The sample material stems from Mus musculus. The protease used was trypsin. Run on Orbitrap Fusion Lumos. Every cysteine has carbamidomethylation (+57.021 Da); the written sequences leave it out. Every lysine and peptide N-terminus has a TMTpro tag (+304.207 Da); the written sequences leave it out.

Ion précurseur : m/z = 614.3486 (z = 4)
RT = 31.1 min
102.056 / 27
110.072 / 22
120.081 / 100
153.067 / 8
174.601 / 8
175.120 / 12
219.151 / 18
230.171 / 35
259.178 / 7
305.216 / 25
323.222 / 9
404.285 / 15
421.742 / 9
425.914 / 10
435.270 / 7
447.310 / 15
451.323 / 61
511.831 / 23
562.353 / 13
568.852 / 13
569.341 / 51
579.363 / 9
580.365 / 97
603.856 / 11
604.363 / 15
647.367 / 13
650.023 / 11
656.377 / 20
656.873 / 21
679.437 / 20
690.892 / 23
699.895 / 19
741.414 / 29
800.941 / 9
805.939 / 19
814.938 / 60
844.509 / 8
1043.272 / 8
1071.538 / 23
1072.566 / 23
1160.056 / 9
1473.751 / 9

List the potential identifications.
VGKEDSSSTEFVEK
Est. probability: 99%

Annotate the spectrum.
102.06  imm(E)
120.08  imm(F)
305.22  cleaved tag
404.29  b1
447.31  b3²⁺
451.32  y1
511.83  b4²⁺
562.35  y2-H2O
569.34  b5²⁺
580.37  y2
603.86  b6-H2O²⁺
604.36  b6-H2O²⁺+i
647.37  b7-H2O²⁺
656.38  b7²⁺
656.87  b7²⁺+i
679.44  y3
690.89  b8-H2O²⁺
699.90  b8²⁺
741.41  b9-H2O²⁺
805.94  b10-H2O²⁺
814.94  b10²⁺

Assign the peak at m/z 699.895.
Identity of m/z 699.895: b8²⁺ - the first 8 residues (VGKEDSSS), charge 2+.

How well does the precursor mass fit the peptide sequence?
Error in ppm: +7.4 (calculated m/z 614.3441).

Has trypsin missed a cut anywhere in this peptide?
1; cleavage was missed after K3.

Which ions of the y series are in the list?
y1, y2 and y3.